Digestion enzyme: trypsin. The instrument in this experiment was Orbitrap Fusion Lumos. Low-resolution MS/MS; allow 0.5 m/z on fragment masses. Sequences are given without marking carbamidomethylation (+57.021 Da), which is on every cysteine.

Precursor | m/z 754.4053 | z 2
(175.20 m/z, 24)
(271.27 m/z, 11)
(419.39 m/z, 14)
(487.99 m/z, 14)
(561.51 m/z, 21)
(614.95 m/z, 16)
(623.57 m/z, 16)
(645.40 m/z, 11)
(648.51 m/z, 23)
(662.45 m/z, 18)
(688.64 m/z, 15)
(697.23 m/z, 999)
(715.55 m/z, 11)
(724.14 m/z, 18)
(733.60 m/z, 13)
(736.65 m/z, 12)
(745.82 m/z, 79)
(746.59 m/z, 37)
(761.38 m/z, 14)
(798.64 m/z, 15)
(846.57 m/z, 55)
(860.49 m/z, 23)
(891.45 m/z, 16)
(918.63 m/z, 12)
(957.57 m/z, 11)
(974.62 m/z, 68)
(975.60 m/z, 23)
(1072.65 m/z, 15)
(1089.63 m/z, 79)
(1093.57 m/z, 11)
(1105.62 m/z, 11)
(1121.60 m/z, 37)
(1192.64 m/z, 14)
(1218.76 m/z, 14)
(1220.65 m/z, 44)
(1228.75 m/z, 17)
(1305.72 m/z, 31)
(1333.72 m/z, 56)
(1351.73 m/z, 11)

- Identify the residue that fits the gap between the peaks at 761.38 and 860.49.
  The observed gap, 99.11, agrees with the residue mass of valine (V), 99.07.

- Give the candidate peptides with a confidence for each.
  DFRNEVVNFVLR, probability 99%

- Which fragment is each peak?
  175.20 [y1]; 561.51 [b9 2+]; 648.51 [y5]; 697.23 [y11 2+]; 761.38 [b6]; 846.57 [y7]; 860.49 [b7]; 974.62 [b8]; 1089.63 [y9]; 1121.60 [b9]; 1220.65 [b10]; 1305.72 [a11]; 1333.72 [b11]

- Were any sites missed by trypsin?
  1 skipped, after R3.